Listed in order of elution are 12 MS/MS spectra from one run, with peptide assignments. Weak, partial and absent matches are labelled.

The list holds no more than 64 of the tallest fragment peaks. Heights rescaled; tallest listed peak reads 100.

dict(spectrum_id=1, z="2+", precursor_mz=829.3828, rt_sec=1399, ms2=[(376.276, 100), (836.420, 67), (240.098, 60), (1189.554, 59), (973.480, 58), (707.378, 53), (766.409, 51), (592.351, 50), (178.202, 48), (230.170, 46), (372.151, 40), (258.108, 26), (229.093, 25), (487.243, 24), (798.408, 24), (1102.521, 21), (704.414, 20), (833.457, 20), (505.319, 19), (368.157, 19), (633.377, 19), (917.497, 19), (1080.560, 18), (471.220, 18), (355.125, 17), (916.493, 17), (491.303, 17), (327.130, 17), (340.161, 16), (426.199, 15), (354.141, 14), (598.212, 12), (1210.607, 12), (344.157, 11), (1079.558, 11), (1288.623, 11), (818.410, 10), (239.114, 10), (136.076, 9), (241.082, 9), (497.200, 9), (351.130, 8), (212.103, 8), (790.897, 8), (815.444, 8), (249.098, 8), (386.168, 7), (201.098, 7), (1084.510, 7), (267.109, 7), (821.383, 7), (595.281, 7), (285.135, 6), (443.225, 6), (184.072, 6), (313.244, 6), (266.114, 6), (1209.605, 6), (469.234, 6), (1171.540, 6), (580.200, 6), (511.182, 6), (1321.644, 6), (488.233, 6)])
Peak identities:
136.076	imm Y
230.170	tag ion
240.098	b2-H2O
241.082	b2-NH3
258.108	b2
368.157	b3-H2O
376.276	y1
386.168	b3
497.200	b4-H2O
505.319	y2
511.182	YM[Oxidation]EA internal
633.377	y3
704.414	y4
815.444	y5-H2O
833.457	y5
916.493	y6-CH4SO
917.497	y6-CH4SO iso1
1079.558	y7-CH4SO
Putative peptide: EQQEYM[Oxidation]EAQEK[TMT6plex], probability 99%
Theoretical neutral mass: 1656.7504 Da
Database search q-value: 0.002
Neutral mass: 1656.751 Da
Residues whose order the peaks leave open: E1-Q2, E4-M6

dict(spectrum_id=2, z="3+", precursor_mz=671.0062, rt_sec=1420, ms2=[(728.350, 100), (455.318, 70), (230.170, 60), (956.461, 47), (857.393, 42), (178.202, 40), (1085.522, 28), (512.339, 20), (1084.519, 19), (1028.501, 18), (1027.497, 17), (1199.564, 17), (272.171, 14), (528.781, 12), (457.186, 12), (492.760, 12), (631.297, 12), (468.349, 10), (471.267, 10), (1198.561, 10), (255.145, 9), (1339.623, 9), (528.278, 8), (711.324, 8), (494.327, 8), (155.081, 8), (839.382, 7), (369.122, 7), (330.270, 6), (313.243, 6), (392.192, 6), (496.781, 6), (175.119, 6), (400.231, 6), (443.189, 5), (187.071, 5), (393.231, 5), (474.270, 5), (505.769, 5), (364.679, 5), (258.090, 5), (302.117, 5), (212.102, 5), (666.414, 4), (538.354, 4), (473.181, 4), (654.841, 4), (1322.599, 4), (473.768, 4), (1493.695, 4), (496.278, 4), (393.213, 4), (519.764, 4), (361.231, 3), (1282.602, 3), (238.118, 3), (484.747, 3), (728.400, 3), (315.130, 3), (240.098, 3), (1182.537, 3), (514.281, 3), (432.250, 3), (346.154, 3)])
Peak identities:
155.081	PG internal
175.119	y1
212.102	GPG internal
230.170	tag ion
255.145	y2-NH3
258.090	PC[Carbamidomethyl] internal
272.171	y2
302.117	PGM[Oxidation] internal
330.270	a1
364.679	y6^2
400.231	y3
455.318	b2
457.186	PC[Carbamidomethyl]AQ internal
471.267	y4
473.181	PGM[Oxidation]NG internal
492.760	b8^2
494.327	b3-H2O
512.339	b3
519.764	b9-NH3^2
528.278	b9^2
631.297	y5
666.414	b5
711.324	y6-NH3
728.350	y6
839.382	y7-H2O
857.393	y7
956.461	y8
1027.497	y9
1028.501	y9 iso1
1084.519	y10
1198.561	y11
Putative peptide: K[TMT6plex]PGPGM[Oxidation]NGAVEPC[Carbamidomethyl]AQPR, probability 98%
Theoretical neutral mass: 2009.9978 Da
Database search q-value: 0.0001
Taxon: Mus musculus
Neutral mass: 2009.997 Da
Residues whose order the peaks leave open: K1-P2, P4-G5

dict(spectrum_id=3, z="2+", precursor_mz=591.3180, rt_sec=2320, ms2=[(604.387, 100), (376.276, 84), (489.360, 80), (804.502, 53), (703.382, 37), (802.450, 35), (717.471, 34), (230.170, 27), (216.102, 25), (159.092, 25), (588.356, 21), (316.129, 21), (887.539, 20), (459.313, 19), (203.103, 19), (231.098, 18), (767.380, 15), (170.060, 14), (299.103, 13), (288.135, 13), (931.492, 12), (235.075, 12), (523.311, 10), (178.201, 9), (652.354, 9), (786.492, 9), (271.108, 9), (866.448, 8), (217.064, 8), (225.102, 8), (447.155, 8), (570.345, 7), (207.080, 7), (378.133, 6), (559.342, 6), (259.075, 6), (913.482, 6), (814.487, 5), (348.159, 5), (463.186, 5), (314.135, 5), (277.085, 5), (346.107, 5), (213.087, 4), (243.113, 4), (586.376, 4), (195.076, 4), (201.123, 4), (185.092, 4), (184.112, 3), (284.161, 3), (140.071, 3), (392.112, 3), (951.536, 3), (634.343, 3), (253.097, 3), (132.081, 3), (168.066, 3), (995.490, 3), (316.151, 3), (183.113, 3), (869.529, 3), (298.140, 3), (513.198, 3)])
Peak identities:
183.113	SL-H2O internal
201.123	SL internal
203.103	a2
207.080	M[Oxidation]S-CO internal
213.087	b2-H2O
217.064	M[Oxidation]S-H2O internal
230.170	tag ion
231.098	b2
235.075	M[Oxidation]S internal
259.075	EM[Oxidation]-H2O internal
277.085	EM[Oxidation] internal
298.140	SLD-H2O internal
314.135	b3-CH4SO
316.151	SLD internal
348.159	M[Oxidation]SL internal
376.276	y1
378.133	b3
447.155	b4-H2O
463.186	M[Oxidation]SLD internal
489.360	y2
586.376	y3-H2O
604.387	y3
717.471	y4
786.492	y5-H2O
804.502	y5
887.539	y6-CH4SO
951.536	y6
Putative peptide: TEM[Oxidation]SLDLK[TMT6plex], probability 99%
Theoretical neutral mass: 1180.6212 Da
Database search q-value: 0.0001
Taxon: Mus musculus
Neutral mass: 1180.621 Da
Residues whose order the peaks leave open: T1-E2

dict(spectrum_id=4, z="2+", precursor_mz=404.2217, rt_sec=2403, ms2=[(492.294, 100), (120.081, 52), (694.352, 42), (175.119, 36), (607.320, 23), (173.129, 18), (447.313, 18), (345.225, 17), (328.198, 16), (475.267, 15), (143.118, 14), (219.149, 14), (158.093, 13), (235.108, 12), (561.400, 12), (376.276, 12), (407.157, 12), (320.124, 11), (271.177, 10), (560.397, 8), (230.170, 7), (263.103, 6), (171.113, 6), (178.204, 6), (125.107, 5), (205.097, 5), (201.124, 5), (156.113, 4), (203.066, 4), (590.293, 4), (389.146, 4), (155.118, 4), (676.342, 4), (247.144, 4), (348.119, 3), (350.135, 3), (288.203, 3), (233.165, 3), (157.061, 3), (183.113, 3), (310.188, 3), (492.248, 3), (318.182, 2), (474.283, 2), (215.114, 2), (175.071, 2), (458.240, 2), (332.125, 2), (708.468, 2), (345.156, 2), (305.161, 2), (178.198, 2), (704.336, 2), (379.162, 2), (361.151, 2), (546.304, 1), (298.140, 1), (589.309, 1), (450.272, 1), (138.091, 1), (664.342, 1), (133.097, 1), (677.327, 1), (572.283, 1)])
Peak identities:
120.081	imm F
143.118	GI-CO internal
158.093	y1-NH3
171.113	GI internal
173.129	a2
175.071	SD-CO internal
175.119	y1
183.113	b2-H2O
201.124	b2
203.066	SD internal
205.097	FG internal
235.108	DF-CO internal
263.103	DF internal
271.177	y2-NH3
288.203	y2
298.140	b3-H2O
318.182	FGI internal
320.124	DFG internal
328.198	y3-NH3
332.125	SDF-H2O internal
345.225	y3
350.135	SDF internal
407.157	SDFG internal
474.283	y4-H2O
475.267	y4-NH3
492.294	y4
589.309	y5-H2O
590.293	y5-NH3
607.320	y5
676.342	y6-H2O
677.327	y6-NH3
694.352	y6
Putative peptide: LSDFGIR, probability 99%
Theoretical neutral mass: 806.4287 Da
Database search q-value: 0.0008
Taxon: Mus musculus
Neutral mass: 806.429 Da
Residues whose order the peaks leave open: none

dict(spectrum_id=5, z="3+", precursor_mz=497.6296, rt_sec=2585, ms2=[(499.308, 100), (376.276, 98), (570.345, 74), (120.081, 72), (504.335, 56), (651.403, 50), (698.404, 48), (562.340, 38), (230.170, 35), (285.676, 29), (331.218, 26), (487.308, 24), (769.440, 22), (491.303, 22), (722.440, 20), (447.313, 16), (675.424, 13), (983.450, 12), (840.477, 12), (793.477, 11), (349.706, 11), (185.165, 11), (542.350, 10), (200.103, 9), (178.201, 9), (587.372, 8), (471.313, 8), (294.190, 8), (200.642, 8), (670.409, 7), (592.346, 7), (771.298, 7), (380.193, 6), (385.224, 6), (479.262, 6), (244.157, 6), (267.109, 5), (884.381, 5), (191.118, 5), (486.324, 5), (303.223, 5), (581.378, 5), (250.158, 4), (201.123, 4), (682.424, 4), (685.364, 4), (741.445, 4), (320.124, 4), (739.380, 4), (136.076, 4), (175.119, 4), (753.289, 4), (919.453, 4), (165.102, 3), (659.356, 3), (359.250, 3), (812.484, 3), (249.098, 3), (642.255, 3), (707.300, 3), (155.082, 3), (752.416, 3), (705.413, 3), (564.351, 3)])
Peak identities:
120.081	imm F
200.103	AQ internal
230.170	tag ion
244.157	y2-NH3^2
303.223	a1
331.218	b1
359.250	y1-NH3
376.276	y1
471.313	a3
486.324	y2-H2O
487.308	y2-NH3
499.308	b3
504.335	y2
542.350	a4
570.345	b4
651.403	y3
670.409	a5
698.404	b5
705.413	y4-NH3
722.440	y4
741.445	a6
752.416	b6-NH3
769.440	b6
793.477	y5
812.484	a7
840.477	b7
Putative peptide: [TMT6plex]-TPAAQAAFQK[TMT6plex], probability 99%
Theoretical neutral mass: 1489.8659 Da
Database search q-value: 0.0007
Neutral mass: 1489.867 Da
Residues whose order the peaks leave open: P2-A3

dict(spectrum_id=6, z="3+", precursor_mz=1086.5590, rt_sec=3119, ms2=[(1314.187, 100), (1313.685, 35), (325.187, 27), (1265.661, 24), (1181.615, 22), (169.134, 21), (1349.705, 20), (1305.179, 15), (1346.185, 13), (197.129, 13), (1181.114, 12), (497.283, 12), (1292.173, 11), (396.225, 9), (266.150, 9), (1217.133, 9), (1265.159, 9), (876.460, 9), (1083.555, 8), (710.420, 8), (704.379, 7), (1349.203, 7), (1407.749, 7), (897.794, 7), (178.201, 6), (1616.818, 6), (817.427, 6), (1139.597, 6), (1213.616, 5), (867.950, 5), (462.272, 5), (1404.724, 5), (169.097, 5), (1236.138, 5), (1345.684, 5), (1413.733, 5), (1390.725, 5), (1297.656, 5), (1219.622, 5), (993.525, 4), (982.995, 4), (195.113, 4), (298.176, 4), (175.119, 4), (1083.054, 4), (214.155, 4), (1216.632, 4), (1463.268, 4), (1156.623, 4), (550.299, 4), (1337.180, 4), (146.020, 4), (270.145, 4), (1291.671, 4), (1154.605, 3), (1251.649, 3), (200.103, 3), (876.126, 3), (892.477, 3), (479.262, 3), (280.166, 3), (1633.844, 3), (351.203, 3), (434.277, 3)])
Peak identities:
175.119	y1
270.145	b3
351.203	b4-H2O
479.262	b5-H2O
497.283	y5
550.299	b6-H2O
1139.597	y11-NH3
1156.623	y11
1313.685	y26-CH4SO^2
1314.187	y26-CH4SO^2 iso1
1337.180	y26-NH3^2
1345.684	y26^2
1346.185	y26^2 iso1
1407.749	y14-CH4SO
1633.844	y16-CH4SO
Putative peptide: TAPVQAPPAPVTVTETPEPAM[Oxidation]PSGVYRPPGAR, probability 50%
Neutral mass: 3256.655 Da

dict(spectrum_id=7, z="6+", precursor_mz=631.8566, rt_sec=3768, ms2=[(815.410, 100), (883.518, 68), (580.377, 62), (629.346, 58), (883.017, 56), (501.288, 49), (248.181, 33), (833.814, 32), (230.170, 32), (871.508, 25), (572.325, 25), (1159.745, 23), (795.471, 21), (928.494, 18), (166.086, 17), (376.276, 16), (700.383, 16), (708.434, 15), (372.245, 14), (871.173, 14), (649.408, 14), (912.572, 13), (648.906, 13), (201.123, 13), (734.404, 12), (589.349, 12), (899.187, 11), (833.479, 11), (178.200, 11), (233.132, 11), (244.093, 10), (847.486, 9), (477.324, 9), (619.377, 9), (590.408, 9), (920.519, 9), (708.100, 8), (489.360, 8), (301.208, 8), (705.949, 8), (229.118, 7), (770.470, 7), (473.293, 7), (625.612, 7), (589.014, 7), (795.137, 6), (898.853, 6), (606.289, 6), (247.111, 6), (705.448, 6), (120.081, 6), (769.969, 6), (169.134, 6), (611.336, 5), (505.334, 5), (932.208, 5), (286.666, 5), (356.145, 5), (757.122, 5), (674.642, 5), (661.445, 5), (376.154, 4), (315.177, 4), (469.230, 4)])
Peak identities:
120.081	imm F
230.170	tag ion
244.093	GAD internal
301.208	b1
356.145	PEE internal
372.245	b2
376.154	M[Oxidation]LD internal
469.230	PEEL internal
473.293	a3
501.288	b3
572.325	b4
606.289	PEELH internal
611.336	b5-H2O
619.377	NFK[TMT6plex] internal
629.346	b5
700.383	b6
734.404	DNFK[TMT6plex] internal
815.410	b7
833.479	y13^2
928.494	b8
Putative peptide: [TMT6plex]-AAEAGADLVM[Oxidation]LDNFK[TMT6plex]PEELHPTAATLK[TMT6plex]AR at M+3, probability 85%
Theoretical neutral mass: 3782.0645 Da
Taxon: Mus musculus
Neutral mass: 3785.096 Da (M+3 peak)
Residues whose order the peaks leave open: V9-P16, E17-R29

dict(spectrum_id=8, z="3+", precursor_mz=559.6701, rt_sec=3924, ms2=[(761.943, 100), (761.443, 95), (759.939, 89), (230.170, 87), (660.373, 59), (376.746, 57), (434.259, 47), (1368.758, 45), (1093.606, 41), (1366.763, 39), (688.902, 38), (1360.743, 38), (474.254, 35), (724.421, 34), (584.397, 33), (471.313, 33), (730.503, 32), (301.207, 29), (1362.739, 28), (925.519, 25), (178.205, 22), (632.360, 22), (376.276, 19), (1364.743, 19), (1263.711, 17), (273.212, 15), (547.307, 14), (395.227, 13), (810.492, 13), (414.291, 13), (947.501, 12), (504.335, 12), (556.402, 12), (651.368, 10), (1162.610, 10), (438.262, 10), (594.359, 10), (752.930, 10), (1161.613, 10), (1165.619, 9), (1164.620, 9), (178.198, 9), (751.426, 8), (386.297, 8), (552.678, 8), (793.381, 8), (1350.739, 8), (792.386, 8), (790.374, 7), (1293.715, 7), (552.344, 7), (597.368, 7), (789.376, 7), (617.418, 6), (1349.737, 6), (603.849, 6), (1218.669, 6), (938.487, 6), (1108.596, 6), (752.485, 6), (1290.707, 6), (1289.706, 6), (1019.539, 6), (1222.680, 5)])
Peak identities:
230.170	tag ion
273.212	a1
301.207	b1
376.276	y1
386.297	a2
414.291	b2
434.259	y5^2
471.313	b3
504.335	y2
547.307	y7^2
556.402	a4
584.397	b4
603.849	y8^2
617.418	y3
632.360	y9^2
688.902	y10^2
730.503	y4
810.492	b6
947.501	b7
1093.606	y7
1263.711	y9
Putative peptide: [TMT6plex]-AIGLPEDLIQK[TMT6plex] plus a sodium ion in place of a proton (+21.982 Da), site not determined, probability 90%
Taxon: Mus musculus
Neutral mass: 1675.988 Da

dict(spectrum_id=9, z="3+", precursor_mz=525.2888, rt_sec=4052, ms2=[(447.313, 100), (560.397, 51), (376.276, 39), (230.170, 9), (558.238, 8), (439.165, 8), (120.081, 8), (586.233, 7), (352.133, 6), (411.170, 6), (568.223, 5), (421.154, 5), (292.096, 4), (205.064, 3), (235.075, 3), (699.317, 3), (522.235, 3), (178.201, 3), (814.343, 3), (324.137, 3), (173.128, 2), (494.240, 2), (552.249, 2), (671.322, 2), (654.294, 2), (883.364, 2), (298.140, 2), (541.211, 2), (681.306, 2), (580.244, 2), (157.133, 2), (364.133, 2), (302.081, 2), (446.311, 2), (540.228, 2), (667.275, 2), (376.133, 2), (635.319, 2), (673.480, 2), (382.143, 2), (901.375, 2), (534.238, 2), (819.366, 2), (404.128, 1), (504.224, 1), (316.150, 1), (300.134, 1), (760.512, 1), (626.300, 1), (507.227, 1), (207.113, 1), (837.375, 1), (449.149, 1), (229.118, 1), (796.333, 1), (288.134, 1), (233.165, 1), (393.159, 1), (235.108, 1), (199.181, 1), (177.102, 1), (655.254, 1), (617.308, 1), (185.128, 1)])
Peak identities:
120.081	imm F
157.133	IA-CO internal
185.128	IA internal
205.064	M[Oxidation]G internal
207.113	a2
229.118	ID internal
230.170	tag ion
235.075	SM[Oxidation] internal
235.108	b2
292.096	SM[Oxidation]G internal
298.140	IDS-H2O internal
316.150	IDS internal
352.133	M[Oxidation]GF internal
364.133	b3-H2O
376.276	y1
382.143	b3
411.170	a4
421.154	b4-H2O
439.165	b4
447.313	y2
522.235	b5-CH4SO
558.238	a5
560.397	y3
568.223	b5-H2O
586.233	b5
635.319	b6-CH4SO
671.322	a6
673.480	y4
681.306	b6-H2O
699.317	b6
760.512	y5
796.333	b7-H2O
814.343	b7
837.375	b8-CH4SO
883.364	b8-H2O
901.375	b8
Putative peptide: FSM[Oxidation]GFIDSIIAK[TMT6plex], probability 99%
Theoretical neutral mass: 1572.8425 Da
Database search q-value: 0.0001
Taxon: Mus musculus
Neutral mass: 1572.845 Da
Residues whose order the peaks leave open: F1-S2

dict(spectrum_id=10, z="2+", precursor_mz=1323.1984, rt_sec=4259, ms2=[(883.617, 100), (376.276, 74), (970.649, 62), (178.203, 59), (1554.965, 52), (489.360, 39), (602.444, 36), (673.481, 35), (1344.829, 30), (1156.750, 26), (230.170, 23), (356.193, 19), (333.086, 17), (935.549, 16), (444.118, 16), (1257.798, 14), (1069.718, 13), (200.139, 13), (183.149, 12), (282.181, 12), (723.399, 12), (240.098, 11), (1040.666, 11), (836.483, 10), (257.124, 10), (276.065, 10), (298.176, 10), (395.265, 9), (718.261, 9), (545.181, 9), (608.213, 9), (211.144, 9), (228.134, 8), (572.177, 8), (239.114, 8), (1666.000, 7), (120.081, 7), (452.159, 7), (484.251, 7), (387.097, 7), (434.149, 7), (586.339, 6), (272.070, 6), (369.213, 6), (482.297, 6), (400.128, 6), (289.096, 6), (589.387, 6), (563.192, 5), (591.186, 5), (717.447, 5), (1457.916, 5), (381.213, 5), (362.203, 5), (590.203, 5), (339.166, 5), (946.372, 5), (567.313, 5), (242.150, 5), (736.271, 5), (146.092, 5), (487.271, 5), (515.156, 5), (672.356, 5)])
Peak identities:
120.081	imm F
183.149	PI-CO internal
200.139	a2
211.144	PI internal
228.134	b2
230.170	tag ion
242.150	LQ internal
257.124	QQ internal
276.065	C[Carbamidomethyl]D internal
282.181	PLA internal
289.096	QC[Carbamidomethyl] internal
298.176	PIS internal
333.086	C[Carbamidomethyl]DG internal
339.166	b3-NH3
356.193	b3
369.213	SPLA internal
376.276	y1
395.265	PLAL internal
484.251	b4
489.360	y2
602.444	y3
673.481	y4
883.617	y6
935.549	y16-NH3^2
946.372	b8-NH3
970.649	y7
1069.718	y8
1156.750	y9
1257.798	y10
1344.829	y11
1457.916	y12
1554.965	y13
1666.000	y14-NH3
Putative peptide: NLQQC[Carbamidomethyl]DGFQPISTSVSPLALIK[TMT6plex], probability 90%
Theoretical neutral mass: 2644.4097 Da
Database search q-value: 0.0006
Taxon: Mus musculus
Neutral mass: 2644.382 Da
Residues whose order the peaks leave open: N1-L2, C5-Q9, P17-L18

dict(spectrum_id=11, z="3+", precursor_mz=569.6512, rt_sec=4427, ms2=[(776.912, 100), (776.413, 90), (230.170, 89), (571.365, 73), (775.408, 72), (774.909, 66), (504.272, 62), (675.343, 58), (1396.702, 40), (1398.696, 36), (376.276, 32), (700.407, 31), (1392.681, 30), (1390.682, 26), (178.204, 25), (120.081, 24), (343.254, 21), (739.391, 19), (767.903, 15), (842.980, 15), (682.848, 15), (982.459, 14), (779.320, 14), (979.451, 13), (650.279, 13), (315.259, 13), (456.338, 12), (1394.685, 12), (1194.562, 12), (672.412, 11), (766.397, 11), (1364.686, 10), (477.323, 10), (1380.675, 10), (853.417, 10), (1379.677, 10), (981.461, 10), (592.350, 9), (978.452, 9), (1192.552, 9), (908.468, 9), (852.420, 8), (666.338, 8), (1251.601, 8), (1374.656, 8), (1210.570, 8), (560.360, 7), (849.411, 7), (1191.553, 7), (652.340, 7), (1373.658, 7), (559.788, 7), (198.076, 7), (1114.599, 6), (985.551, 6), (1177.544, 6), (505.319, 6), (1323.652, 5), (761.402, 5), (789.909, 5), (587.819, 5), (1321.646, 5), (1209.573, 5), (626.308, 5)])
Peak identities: -
Putative peptide: no peptide assigned
Neutral mass: 1705.932 Da

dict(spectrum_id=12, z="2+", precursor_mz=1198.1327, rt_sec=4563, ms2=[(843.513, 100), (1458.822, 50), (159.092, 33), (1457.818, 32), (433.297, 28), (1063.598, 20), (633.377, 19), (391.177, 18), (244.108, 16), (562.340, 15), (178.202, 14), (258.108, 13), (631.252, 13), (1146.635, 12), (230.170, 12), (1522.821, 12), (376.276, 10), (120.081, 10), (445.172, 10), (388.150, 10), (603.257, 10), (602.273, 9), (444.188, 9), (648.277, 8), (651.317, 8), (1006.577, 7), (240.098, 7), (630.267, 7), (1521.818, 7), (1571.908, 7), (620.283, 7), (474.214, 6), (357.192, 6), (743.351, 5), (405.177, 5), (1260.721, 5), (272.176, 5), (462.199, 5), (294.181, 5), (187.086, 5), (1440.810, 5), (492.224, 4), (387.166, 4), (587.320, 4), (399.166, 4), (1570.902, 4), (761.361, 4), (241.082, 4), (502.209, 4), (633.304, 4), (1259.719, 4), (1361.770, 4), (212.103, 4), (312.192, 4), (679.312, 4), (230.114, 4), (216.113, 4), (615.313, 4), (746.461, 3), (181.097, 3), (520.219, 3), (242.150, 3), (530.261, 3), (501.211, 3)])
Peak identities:
120.081	imm F
159.092	imm W
216.113	GW-CO internal
230.114	a2
230.170	tag ion
240.098	b2-H2O
241.082	b2-NH3
244.108	GW internal
258.108	b2
294.181	IPT-H2O internal
312.192	IPT internal
357.192	GWI internal
376.276	y1
387.166	b3-H2O
388.150	b3-NH3
391.177	FGW internal
405.177	b3
433.297	y2
444.188	b4-H2O
445.172	b4-NH3
462.199	b4
520.219	EFGW internal
562.340	y3
620.283	a5
630.267	b5-H2O
631.252	b5-NH3
633.377	y4
648.277	b5
679.312	PTLM[Oxidation]GY internal
743.351	b6-H2O
746.461	y5
761.361	b6
843.513	y6
1006.577	y7
1063.598	y8
1146.635	y9-CH4SO
1259.719	y10-CH4SO
1260.721	y10-CH4SO iso1
1457.818	y12-CH4SO
1458.822	y12-CH4SO iso1
1521.818	y12
1522.821	y12 iso1
1570.902	y13-CH4SO
1571.908	y13-CH4SO iso1
Putative peptide: QEFGWIIPTLM[Oxidation]GYPLAEGK[TMT6plex], probability 98%
Theoretical neutral mass: 2394.2496 Da
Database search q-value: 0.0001
Taxon: Mus musculus
Neutral mass: 2394.251 Da
Residues whose order the peaks leave open: Q1-E2, P8-M11

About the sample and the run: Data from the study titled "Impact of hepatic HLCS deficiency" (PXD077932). The biological source of the sample is Mus musculus. Recorded for this sample: run type: fraction series; material: liver; genotype: Hlcs floxed; time: 24 h fasted; tmt mix: eGFP-injected control and iCre-injected Hlcs liver knockout; fraction: 8. Enzymatic digestion was performed using trypsin. Setup: Orbitrap Fusion Lumos, HCD.